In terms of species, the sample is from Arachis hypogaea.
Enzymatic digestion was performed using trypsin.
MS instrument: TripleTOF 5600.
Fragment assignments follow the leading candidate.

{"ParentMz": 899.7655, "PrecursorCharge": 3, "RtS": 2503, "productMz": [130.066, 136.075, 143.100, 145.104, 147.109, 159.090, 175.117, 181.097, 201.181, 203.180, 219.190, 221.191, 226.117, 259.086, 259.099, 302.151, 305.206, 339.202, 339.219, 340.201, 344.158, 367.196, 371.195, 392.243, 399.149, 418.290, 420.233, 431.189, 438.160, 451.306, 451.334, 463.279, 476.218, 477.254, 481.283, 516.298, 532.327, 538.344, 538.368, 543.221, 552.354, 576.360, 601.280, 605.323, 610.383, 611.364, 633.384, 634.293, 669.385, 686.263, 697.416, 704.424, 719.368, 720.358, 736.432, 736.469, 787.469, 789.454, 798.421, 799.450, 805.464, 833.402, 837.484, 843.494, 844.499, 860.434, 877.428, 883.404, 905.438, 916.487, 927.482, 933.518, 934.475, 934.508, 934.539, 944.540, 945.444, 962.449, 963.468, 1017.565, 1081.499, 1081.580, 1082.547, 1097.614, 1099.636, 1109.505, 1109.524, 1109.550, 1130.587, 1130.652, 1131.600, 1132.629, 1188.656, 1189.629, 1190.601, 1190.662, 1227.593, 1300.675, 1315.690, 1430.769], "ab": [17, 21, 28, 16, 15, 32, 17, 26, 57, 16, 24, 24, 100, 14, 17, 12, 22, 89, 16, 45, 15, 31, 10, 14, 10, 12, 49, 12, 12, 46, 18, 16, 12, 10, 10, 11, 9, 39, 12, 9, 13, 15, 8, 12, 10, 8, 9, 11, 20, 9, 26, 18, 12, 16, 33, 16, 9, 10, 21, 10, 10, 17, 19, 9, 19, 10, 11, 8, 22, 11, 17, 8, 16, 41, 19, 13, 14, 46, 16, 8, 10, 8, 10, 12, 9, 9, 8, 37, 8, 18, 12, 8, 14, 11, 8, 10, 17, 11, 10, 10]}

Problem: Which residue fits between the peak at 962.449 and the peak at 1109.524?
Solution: Gap 147.075: phenylalanine (F), residue mass 147.068.

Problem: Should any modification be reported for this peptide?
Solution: Yes, specifically an iTRAQ 8-plex tag on the N-terminus, deamidation on N1 and an iTRAQ 8-plex tag on K17.

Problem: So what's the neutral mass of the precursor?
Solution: 2696.275 Da, from (m/z − 1.00728) × 3.

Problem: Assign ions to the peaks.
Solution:
| m/z | ion |
|---|---|
| 451.31 | y1 |
| 538.34 | y2 |
| 669.39 | y3 |
| 798.42 | y4 |
| 927.48 | y5 |
| 1227.59 | y7 |
| 420.23 | b1 |
| 477.25 | b2 |
| 605.32 | b3 |
| 719.37 | b4 |
| 905.44 | b5 |
| 962.45 | b6 |
| 1109.52 | b7 |
| 945.44 | b6-NH3 |
| 392.24 | a1 |
| 136.08 | Y immonium |
| 159.09 | W immonium |

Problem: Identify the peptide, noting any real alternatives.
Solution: {"[iTRAQ8plex]-N[Deamidated]GQNWGFPTYNWEEMSK[iTRAQ8plex]": 0.99}

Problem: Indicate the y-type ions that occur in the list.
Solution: y1, y2, y3, y4, y5 and y7.